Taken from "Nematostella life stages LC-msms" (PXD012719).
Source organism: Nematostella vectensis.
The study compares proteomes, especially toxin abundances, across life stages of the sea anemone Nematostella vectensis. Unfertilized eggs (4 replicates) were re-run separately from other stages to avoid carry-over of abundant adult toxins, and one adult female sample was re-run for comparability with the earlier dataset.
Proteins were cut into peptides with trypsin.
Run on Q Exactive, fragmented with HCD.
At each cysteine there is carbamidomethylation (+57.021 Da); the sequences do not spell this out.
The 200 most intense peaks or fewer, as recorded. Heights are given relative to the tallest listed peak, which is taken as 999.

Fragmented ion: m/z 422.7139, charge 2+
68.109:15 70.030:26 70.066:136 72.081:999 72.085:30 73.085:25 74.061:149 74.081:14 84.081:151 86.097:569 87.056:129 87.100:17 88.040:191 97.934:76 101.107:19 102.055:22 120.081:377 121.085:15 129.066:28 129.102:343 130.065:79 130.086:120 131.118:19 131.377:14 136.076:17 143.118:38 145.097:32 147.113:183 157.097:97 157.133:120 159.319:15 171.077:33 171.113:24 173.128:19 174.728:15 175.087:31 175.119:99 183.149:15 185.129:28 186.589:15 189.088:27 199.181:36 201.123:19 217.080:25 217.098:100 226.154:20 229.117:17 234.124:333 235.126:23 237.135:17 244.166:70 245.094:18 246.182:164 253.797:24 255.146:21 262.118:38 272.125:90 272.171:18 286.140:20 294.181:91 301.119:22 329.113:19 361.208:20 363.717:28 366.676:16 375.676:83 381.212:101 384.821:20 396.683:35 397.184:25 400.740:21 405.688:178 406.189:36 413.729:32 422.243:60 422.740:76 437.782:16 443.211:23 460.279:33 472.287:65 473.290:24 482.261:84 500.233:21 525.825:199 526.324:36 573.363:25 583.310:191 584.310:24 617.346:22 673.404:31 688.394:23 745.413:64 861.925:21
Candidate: NFTTSFK
Confidence: fairly confident
Modified residues: none; Calculated monoisotopic mass: 843.4127 Da; Matched intensity: 33%; Protein: Alpha actinin (NEMVEDRAFT_v1g206855, A7S4X0); Residues: 164-170; Order taken from the database: N1-F2
Peak labels:
147.11  y1 +K
294.18  y2 +F
381.21  y3 +S
482.26  y4 +T
583.31  y5 +T
262.12  b2 +NF
129.10  y1-H2O
130.09  y1-NH3
245.09  b2-NH3
87.06  a1
234.12  a2
74.06  immonium T
84.08  immonium K-NH3
101.11  immonium K
120.08  immonium F
121.09  immonium F+i
235.13  a2+i
584.31  y5+i
Further peaks fit a co-eluting peptide: VGDIVDVK (2+), giving b2 157.10, y2 246.18, b3 272.13, y3 361.21, y4 460.28, y5 573.36, y7 745.41